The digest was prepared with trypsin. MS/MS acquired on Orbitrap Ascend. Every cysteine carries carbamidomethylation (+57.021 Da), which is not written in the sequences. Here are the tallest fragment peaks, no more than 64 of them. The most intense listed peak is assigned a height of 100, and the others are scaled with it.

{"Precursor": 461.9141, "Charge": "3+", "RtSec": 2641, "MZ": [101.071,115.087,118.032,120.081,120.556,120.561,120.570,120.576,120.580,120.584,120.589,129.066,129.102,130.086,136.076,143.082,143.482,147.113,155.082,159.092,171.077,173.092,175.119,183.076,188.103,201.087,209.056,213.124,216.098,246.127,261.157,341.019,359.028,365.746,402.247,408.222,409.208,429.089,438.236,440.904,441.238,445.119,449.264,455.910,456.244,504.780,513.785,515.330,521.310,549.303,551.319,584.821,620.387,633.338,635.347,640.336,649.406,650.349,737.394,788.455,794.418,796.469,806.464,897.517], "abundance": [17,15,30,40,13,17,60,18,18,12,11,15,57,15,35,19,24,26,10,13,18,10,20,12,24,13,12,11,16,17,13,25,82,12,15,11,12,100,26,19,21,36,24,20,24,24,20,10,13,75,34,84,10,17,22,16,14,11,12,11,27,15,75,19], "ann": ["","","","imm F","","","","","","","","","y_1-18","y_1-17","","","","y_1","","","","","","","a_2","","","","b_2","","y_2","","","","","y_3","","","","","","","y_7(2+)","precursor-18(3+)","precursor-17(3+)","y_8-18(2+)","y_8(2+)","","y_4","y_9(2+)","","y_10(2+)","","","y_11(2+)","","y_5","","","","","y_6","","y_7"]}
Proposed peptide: NTAAETFKLFNK, probability 0.99
Modified residues: none; Chemical formula: C63H98N16O19; Theoretical neutral mass: 1382.7194 Da; Mass error: +0.8 ppm; Share of listed intensity explained: 36%; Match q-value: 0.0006; Precursor neutral mass: 1382.720 Da